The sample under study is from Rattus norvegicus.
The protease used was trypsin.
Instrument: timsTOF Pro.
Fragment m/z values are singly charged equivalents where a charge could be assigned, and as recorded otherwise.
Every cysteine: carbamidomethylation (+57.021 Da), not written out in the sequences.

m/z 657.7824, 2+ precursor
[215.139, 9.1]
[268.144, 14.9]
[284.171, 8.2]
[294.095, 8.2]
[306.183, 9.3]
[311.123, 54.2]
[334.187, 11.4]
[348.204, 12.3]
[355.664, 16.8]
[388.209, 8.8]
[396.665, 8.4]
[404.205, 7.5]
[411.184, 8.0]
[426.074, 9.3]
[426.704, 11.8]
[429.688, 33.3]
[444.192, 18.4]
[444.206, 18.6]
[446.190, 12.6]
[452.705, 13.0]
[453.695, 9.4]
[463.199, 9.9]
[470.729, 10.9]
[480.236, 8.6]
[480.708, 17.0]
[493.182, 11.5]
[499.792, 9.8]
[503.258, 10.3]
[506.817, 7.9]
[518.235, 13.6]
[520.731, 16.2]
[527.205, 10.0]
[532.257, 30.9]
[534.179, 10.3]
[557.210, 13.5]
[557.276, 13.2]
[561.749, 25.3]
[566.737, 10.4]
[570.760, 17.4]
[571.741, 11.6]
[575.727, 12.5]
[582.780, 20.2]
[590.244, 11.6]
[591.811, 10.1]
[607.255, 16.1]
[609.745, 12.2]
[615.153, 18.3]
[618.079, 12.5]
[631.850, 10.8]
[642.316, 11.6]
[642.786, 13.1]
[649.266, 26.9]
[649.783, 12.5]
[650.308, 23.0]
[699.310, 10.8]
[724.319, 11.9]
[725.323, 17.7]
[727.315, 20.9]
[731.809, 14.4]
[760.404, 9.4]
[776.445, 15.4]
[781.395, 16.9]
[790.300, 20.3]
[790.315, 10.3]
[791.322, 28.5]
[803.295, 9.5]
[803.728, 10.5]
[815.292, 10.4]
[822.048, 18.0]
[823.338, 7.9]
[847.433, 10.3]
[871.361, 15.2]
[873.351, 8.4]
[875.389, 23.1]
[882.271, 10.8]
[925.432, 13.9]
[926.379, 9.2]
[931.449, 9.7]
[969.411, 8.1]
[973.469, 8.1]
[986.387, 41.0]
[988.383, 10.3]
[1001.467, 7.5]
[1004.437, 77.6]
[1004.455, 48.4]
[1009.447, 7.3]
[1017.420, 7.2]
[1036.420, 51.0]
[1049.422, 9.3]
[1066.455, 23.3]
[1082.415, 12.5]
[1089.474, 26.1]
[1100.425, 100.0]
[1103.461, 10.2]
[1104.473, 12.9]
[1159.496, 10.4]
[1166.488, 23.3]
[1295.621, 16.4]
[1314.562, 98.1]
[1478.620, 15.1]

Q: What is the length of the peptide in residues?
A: Residue count: 10.

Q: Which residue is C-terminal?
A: Glutamate (E)

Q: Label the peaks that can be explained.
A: 215.139 b2, 311.123 y2, 429.688 b7-17(2+), 444.206 b4, 607.255 y9(2+), 649.266 parent-17(2+), 724.319 y5, 871.361 y6, 875.389 b7, 986.387 y7, 1004.455 b8, 1082.415 y8-18, 1100.425 y8, 1314.562 parent

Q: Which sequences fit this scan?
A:
1) TLNDM[Oxidation]RQEYE (confidence 99%)

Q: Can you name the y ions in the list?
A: y2, y5, y6, y7, y8 and y9.